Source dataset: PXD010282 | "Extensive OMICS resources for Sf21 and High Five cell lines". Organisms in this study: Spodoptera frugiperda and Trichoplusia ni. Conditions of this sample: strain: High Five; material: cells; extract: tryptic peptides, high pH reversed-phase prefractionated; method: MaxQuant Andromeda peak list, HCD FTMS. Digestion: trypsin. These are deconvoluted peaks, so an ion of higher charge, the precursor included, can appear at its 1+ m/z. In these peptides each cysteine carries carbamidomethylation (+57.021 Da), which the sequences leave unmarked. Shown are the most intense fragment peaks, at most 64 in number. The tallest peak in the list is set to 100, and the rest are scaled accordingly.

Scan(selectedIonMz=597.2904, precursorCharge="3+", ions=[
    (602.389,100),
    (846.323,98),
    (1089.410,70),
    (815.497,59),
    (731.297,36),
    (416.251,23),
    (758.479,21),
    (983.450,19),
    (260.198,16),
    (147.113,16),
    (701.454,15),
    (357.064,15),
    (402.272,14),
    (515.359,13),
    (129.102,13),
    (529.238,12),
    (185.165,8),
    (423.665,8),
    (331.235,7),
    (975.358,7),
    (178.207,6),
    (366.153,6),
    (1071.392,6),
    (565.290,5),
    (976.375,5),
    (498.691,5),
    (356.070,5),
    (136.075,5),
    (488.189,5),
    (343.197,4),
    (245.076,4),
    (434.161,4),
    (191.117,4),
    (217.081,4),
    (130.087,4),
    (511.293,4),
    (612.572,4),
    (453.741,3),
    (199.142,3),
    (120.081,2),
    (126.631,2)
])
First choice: AARDDSDDEGGVSLAAIK
Reliability: 0.99
Next best: n/a
Modifications: none | Chemical formula: C72H120N22O31 | Calculated mass: 1788.8490 Da | Precursor mass error: +0.2 ppm | Backbone bonds with an ion: 12 of 17 | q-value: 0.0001 | Source protein: Another transcription unit protein (LOC113499259, A0A7E5W5H2) | Protein positions: 631-648 | Species: Trichoplusia ni | Measured neutral mass: 1788.849 Da | Order taken from the database: A1-D5, S6-D7
Identified fragments: 129.102 is y1-H2O, 130.087 is y1-NH3, 147.113 is y1, 217.081 is DE-CO internal, 245.076 is DE internal, 260.198 is y2, 331.235 is y3, 343.197 is SLAA internal, 366.153 is b7++, 402.272 is y4, 423.665 is b8++, 488.189 is b9++, 515.359 is y5, 529.238 is b5, 602.389 is y6, 701.454 is y7, 731.297 is b7, 758.479 is y8, 815.497 is y9, 846.323 is b8, 975.358 is b9, 1071.392 is b11-H2O, 1089.410 is b11